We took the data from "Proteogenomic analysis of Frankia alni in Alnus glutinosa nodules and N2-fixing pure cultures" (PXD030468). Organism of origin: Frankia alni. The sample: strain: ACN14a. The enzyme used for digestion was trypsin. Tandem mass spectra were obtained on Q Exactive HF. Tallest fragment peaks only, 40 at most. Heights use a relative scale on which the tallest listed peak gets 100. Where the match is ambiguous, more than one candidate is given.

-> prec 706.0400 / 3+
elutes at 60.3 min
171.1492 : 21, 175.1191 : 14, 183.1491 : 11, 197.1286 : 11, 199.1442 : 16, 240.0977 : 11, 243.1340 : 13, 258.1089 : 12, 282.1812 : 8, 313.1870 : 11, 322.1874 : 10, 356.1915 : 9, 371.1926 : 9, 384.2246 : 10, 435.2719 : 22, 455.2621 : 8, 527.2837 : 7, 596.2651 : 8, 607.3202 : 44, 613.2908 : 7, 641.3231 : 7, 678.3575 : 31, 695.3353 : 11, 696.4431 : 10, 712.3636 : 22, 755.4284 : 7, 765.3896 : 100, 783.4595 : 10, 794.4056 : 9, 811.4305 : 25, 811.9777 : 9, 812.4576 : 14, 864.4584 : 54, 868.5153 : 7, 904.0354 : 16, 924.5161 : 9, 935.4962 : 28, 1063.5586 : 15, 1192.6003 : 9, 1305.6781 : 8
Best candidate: VVNAAGEAVLEQAVSAGDIFR
Chance of being right: 0.99
Competing matches: n/a
Mods: none
Chemical formula: C92H150N26O31
Intensity explained: 81%
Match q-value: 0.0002
Stretches of unproven order: G6-E7, G17-D18
Ion assignments: {"y1": 175.1191, "y2": 322.1874, "y3": 435.2719, "y5": 607.3202, "y6": 678.3575, "y7": 765.3896, "y8": 864.4584, "y9": 935.4962, "y10": 1063.5586, "y11": 1192.6003, "y12": 1305.6781, "b2": 199.1442, "b3": 313.1870, "b4": 384.2246, "b5": 455.2621, "b7": 641.3231, "b8": 712.3636, "b9": 811.4305, "b10": 924.5161, "b8-NH3": 695.3353, "b9-NH3": 794.4056, "a2": 171.1492, "internal EQ-H2O": 240.0977, "internal LE": 243.1340, "internal EQ": 258.1089, "internal VNAA": 356.1915, "internal LEQ": 371.1926}